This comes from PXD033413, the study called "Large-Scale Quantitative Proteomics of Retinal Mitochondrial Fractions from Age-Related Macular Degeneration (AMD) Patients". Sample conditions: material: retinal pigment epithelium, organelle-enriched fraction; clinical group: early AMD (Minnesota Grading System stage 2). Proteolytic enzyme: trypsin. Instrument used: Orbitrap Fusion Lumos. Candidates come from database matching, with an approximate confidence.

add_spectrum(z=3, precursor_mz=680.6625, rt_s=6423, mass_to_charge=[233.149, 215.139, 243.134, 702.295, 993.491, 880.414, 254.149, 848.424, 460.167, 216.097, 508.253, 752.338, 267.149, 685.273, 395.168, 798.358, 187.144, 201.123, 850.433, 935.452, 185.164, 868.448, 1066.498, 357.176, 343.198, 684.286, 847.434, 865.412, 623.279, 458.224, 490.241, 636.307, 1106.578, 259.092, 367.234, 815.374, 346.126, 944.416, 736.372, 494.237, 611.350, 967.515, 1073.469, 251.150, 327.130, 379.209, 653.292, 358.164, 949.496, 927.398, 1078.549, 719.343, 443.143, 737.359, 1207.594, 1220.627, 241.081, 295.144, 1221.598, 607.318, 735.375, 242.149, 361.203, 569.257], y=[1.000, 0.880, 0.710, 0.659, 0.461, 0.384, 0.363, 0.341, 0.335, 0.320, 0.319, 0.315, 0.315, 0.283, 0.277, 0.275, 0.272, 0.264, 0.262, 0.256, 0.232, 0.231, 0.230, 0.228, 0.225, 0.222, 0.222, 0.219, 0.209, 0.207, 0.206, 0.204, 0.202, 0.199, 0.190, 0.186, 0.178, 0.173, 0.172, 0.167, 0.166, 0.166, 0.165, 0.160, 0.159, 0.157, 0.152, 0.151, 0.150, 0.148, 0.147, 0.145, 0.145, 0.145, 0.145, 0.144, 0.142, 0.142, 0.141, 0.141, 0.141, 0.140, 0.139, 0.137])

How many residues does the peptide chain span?
17 residues in total.

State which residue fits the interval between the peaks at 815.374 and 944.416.
The observed gap, 129.042, agrees with the residue mass of glutamate (E), 129.043.

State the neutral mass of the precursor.
The expression (m/z − 1.00728) × 3 evaluates to 2038.966 Da.

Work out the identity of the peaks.
* 233.149 = y2 +TI
* 361.203 = y3 +Q
* 611.350 = y5 +HI
* 868.448 = y7 +EQ
* 967.515 = y8 +V
* 243.134 = b2 +LE
* 357.176 = b3 +N
* 458.224 = b4 +T
* 702.295 = b6 +ED
* 815.374 = b7 +I
* 944.416 = b8 +E
* 1073.469 = b9 +E
* 343.198 = y3-H2O
* 850.433 = y7-H2O
* 949.496 = y8-H2O
* 1078.549 = y9-H2O
* 1207.594 = y10-H2O
* 569.257 = b5-H2O
* 684.286 = b6-H2O
* 685.273 = b6-NH3
* 798.358 = b7-NH3
* 927.398 = b8-NH3
* 215.139 = a2
* 216.097 = internal NT
* 241.081 = internal EE-H2O
* 242.149 = internal IQ
* 251.150 = internal HI
* 259.092 = internal EE
* 346.126 = internal TED
* 379.209 = internal QHI
* 395.168 = internal EQH
* 460.167 = internal NTED
* 494.237 = internal VEQH
* 508.253 = internal EQHI

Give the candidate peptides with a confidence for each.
{"LENTEDIEEVEQHIQTI": 0.99}

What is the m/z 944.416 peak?
Ion: b8. m/z: 944.416. Corresponds to the first 8 residues (LENTEDIE), charge 1+.